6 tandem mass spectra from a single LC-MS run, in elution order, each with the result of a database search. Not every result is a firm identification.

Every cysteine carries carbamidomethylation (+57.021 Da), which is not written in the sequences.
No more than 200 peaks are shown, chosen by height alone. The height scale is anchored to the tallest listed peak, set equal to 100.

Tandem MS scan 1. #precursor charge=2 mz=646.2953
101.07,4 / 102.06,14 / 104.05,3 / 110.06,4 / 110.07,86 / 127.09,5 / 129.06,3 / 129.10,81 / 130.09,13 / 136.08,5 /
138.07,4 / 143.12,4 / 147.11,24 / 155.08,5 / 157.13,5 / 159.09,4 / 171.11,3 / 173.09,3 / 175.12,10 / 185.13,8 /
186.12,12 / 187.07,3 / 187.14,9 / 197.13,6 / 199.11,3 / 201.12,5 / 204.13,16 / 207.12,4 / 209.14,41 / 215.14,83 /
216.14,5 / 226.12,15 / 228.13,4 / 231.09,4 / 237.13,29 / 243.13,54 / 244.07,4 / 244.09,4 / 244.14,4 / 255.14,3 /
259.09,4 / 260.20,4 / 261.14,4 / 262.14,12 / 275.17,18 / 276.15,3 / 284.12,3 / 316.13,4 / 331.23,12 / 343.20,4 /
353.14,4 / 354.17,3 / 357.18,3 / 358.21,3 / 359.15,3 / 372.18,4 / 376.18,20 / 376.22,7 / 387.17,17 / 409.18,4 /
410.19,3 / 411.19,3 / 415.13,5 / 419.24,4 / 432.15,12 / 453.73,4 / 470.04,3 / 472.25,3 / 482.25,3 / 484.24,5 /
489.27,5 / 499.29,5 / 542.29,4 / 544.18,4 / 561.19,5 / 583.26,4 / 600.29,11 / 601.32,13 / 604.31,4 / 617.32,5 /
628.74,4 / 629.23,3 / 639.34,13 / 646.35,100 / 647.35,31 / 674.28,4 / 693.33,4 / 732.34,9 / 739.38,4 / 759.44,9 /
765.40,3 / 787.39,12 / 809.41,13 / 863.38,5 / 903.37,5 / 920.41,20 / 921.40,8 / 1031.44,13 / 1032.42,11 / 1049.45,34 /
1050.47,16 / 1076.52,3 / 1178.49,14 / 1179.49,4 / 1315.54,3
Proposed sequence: IEEGMDQINKD
Match confidence: 99%
Could also be: none in contention
Ions assigned: 215.14 [a2], 243.13 [b2], 1049.45 [y9], 376.18 [y3], 920.41 [y8], 1178.49 [y10], 102.06 [Imm-E], 1031.44 [y9-H2O], 432.15 [int GMDQ], 262.14 [y2], 1032.42 [y9-NH3], 600.29 [y5-NH3], 732.34 [y6], 617.32 [y5], 903.37 [y8-NH3], 216.14 [a2 13C], 863.38 [y7], 489.27 [y4], 101.07 [Imm-Q], 372.18 [b3], 244.14 [b2 13C], 1179.49 [y10 13C], 357.18 [int DQI], 472.25 [y4-NH3], 359.15 [y3-NH3], 104.05 [Imm-M], 354.17 [b3-H2O]

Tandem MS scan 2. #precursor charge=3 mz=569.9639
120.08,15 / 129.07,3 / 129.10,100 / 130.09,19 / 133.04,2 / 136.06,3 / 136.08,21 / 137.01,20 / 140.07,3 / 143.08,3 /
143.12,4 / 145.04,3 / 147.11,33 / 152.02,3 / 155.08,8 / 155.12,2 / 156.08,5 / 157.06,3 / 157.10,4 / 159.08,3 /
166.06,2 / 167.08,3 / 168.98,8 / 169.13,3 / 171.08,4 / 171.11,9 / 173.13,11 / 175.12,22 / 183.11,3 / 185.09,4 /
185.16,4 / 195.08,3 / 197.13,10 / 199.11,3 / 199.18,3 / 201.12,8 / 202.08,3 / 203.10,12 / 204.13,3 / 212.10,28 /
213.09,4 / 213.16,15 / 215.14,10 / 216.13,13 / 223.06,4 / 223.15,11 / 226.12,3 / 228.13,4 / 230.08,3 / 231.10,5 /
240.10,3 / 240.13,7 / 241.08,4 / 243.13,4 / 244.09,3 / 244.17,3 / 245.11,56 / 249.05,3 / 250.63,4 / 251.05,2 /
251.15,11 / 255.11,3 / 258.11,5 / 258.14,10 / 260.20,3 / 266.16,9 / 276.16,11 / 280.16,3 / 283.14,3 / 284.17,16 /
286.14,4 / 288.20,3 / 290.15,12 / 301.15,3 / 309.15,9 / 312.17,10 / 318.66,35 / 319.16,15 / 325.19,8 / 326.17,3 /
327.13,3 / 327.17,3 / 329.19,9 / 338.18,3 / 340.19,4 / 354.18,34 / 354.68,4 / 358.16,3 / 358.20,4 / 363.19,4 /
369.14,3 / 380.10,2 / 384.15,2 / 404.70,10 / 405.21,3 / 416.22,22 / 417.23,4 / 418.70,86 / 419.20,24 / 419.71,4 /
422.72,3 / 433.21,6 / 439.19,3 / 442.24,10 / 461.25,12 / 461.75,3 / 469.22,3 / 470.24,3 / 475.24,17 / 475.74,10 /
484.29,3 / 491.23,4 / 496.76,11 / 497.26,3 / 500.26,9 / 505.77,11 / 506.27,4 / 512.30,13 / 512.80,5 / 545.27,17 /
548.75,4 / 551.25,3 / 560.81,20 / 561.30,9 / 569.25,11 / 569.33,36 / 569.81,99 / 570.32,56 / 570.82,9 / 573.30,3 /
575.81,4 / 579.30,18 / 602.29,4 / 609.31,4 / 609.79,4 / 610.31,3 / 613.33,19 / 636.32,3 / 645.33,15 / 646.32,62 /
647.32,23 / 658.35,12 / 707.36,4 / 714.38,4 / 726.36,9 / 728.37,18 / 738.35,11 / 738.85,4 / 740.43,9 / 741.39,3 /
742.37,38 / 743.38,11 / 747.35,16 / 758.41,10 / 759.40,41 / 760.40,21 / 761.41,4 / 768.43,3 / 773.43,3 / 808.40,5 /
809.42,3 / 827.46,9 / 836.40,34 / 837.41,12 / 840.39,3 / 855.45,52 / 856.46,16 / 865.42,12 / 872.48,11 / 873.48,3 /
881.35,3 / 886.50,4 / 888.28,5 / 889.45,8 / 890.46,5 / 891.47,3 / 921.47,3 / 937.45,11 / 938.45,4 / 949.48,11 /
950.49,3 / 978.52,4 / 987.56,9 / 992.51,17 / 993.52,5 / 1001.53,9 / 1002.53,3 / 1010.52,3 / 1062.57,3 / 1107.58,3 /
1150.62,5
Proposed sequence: ARVDHGAEIITQ[Deamidated]SPGR
Match confidence: 99%
Could also be: none in contention
Ions assigned: 418.70 [b8²⁺], 646.32 [y6], 855.45 [y8-NH3], 759.40 [y7], 742.37 [y7-NH3], 318.66 [b6²⁺], 836.40 [b8], 354.18 [b7²⁺], 419.20 [b8²⁺ 13C], 647.32 [y6 13C], 175.12 [y1], 416.22 [y4], 760.40 [y7 13C], 579.30 [b5], 545.27 [y5], 475.24 [b9²⁺], 856.46 [y8-NH3 13C], 319.16 [b6²⁺ 13C], 290.15 [b5²⁺], 837.41 [b8 13C], 872.48 [y8], 949.48 [b9], 743.38 [y7-NH3 13C], 475.74 [b9²⁺ 13C], 442.24 [b4], 312.17 [y3-NH3], 329.19 [y3], 1001.53 [y9], 258.11 [int GAE], 808.40 [a8], 707.36 [b7], 354.68 [b7²⁺ 13C], 419.71 [b8²⁺ 13C2], 417.23 [y4 13C], 761.41 [y7 13C2], 873.48 [y8 13C], 240.10 [int GAE-H2O], 1002.53 [y9 13C], 1062.57 [b10], 636.32 [b6], 950.49 [b9 13C], 741.39 [y7-H2O], 573.30 [b11-H2O²⁺]

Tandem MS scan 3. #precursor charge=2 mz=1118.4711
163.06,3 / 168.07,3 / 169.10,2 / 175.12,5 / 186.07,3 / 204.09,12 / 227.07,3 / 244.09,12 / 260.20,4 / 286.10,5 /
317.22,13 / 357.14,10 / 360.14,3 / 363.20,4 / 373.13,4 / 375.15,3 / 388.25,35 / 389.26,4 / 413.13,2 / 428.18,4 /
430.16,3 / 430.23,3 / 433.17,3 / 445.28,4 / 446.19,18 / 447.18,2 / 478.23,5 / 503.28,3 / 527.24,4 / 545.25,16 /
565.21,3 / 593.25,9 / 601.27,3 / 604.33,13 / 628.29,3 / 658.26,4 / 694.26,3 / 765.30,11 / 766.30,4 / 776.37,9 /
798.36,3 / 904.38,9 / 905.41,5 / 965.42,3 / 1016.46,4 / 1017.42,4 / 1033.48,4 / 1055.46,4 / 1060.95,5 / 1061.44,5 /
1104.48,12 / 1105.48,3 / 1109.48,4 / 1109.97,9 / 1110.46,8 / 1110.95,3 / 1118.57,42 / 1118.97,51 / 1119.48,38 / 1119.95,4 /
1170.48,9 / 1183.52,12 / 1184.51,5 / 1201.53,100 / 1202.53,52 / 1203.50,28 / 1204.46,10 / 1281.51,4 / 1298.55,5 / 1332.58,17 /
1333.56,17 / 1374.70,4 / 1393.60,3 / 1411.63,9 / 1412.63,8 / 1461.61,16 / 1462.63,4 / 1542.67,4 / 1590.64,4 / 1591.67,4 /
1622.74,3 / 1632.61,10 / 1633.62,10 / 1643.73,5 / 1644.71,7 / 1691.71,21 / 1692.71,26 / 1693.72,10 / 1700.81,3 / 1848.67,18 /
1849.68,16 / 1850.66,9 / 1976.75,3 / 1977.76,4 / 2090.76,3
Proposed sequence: DQEGYTMLQDQEGDTDAGLK + a sodium ion in place of a proton (+21.982 Da) (site open)
Match confidence: 90%
Could also be: none in contention
Ions assigned: 388.25 [y4], 1848.67 [b16], 1849.68 [b16 13C], 604.33 [y6], 317.22 [y3], 244.09 [b2], 1632.61 [b14], 1633.62 [b14 13C], 1411.63 [y13], 1170.48 [y11], 776.37 [y8], 1412.63 [y13 13C], 1643.73 [y15], 905.41 [y9], 1298.55 [y12], 1060.95 [y19²⁺], 1542.67 [y14], 389.26 [y4 13C], 1977.76 [b18 13C], 1016.46 [y10-NH3], 1033.48 [y10], 373.13 [b3], 260.20 [y2], 1281.51 [y12-NH3], 1976.75 [b18], 503.28 [y5], 694.26 [b6], 430.16 [b4], 227.07 [b2-NH3], 413.13 [b4-NH3]

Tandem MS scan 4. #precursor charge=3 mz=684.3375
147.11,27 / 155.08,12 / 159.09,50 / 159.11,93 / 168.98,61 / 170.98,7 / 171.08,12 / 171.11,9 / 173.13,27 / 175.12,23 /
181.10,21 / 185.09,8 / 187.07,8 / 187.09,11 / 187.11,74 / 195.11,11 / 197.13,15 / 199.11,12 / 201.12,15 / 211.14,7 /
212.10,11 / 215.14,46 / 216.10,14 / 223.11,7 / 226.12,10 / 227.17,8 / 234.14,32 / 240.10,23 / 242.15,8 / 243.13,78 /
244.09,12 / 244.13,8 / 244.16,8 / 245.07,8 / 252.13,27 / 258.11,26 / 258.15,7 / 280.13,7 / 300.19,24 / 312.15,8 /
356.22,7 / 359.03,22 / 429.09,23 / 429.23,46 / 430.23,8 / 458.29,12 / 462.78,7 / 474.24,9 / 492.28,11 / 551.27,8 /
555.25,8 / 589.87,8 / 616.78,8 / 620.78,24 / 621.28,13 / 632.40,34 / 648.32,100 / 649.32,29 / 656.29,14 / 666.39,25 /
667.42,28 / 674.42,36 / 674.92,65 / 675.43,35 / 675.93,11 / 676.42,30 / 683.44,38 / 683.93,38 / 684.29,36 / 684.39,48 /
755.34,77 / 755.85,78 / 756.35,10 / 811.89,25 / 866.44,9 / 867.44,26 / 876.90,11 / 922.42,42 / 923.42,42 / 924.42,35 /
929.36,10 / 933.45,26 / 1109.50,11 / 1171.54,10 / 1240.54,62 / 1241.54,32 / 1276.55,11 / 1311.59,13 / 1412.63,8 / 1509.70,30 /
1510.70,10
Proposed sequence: SVIEIPTAPMENVPSTESK plus a sodium ion in place of a proton (+21.982 Da), site not determined
Match confidence: 90%
Could also be: none in contention
Ions assigned: 648.32 [y6], 159.11 [a2], 755.85 [y14²⁺ 13C], 755.34 [y14²⁺], 187.11 [b2], 1240.54 [y11], 429.23 [b4], 234.14 [y2], 1241.54 [y11 13C], 1509.70 [y14], 649.32 [y6 13C], 147.11 [y1], 811.89 [y15²⁺], 620.78 [y11²⁺], 300.19 [b3], 656.29 [y12²⁺], 621.28 [y11²⁺ 13C], 1311.59 [y12], 1510.70 [y14 13C], 756.35 [y14²⁺ 13C2], 430.23 [b4 13C], 1412.63 [y13], 551.27 [y5], 356.22 [int IEI]

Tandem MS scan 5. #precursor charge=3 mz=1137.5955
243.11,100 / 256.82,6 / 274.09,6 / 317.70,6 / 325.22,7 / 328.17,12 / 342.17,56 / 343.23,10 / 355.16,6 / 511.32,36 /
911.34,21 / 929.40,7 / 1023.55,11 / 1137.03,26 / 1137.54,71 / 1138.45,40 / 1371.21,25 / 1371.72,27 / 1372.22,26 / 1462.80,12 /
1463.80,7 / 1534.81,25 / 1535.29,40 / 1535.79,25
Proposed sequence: NQVPMVPAPVKDEGPMVSAPVKDQGPMVPAPVK selected as M+1
Match confidence: 60%
Could also be: none in contention
Ions assigned: 243.11 [b2], 342.17 [b3], 511.32 [y5], 1371.72 [y27²⁺ 13C], 1372.22 [y27²⁺ 13C2], 1371.21 [y27²⁺], 1534.81 [y30²⁺], 1462.80 [y14], 328.17 [int VPM], 1023.55 [y10], 343.23 [y3], 1463.80 [y14 13C], 325.22 [y3-H2O]

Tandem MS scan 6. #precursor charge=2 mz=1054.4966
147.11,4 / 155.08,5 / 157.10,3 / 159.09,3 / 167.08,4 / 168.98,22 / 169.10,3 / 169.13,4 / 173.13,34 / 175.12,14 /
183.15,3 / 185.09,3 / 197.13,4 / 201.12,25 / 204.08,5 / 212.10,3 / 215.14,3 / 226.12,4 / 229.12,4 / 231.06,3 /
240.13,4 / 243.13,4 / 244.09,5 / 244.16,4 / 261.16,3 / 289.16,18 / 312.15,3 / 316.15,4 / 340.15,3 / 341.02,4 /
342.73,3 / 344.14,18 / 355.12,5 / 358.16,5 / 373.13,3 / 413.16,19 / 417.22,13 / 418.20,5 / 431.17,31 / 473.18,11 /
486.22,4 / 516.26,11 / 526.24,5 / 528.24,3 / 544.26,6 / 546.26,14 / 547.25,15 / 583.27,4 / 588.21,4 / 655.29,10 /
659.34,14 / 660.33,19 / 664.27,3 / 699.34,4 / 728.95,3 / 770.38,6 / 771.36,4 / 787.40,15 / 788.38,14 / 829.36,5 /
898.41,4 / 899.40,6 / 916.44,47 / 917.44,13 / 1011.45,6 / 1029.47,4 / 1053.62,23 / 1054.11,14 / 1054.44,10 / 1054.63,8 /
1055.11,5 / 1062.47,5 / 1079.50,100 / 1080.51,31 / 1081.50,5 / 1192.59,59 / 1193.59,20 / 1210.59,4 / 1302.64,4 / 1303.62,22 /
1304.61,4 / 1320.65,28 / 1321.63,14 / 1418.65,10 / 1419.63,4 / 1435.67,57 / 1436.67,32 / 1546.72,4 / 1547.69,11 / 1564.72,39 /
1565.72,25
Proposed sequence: SIDDLEDQLYQQ[Deamidated]LEQNR
Match confidence: 50%
Could also be: SIDDLEDQLYQQLEQ[Deamidated]NR, 30%; SIDDLEDQLYQ[Deamidated]QLEQNR, 10%
The site of the modification is ambiguous.
Ions assigned under the best match: 1079.50 [y8], 1192.59 [y9], 1435.67 [y11], 916.44 [y7], 1564.72 [y12], 173.13 [a2], 1436.67 [y11 13C], 1080.51 [y8 13C], 431.17 [b4], 1320.65 [y10], 201.12 [b2], 1565.72 [y12 13C], 1303.62 [y10-NH3], 1193.59 [y9 13C], 413.16 [b4-H2O], 289.16 [y2], 344.14 [int IDD], 659.34 [y5], 175.12 [y1], 788.38 [y6], 546.26 [y4], 917.44 [y7 13C], 417.22 [y3], 1547.69 [y12-NH3], 516.26 [a5], 473.18 [int DDLE], 1418.65 [y11-NH3], 655.29 [b6-H2O], 899.40 [y7-NH3], 1011.45 [b9-H2O], 770.38 [y6-H2O], 544.26 [b5], 526.24 [b5-H2O], 1062.47 [y8-NH3], 358.16 [int DLE], 244.09 [int DQ], 355.12 [int EDQ-H2O], 1029.47 [b9], 316.15 [b3], 1302.64 [y10-H2O], 229.12 [int ID], 771.36 [y6-NH3], 243.13 [int LE], 486.22 [int LEDQ], 231.06 [int DD], 373.13 [int EDQ], 215.14 [int LE-CO]

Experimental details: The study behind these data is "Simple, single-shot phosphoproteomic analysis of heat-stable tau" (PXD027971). Species in the dataset: Macaca mulatta and Rattus norvegicus. The digestion used trypsin. These spectra were measured on Q Exactive.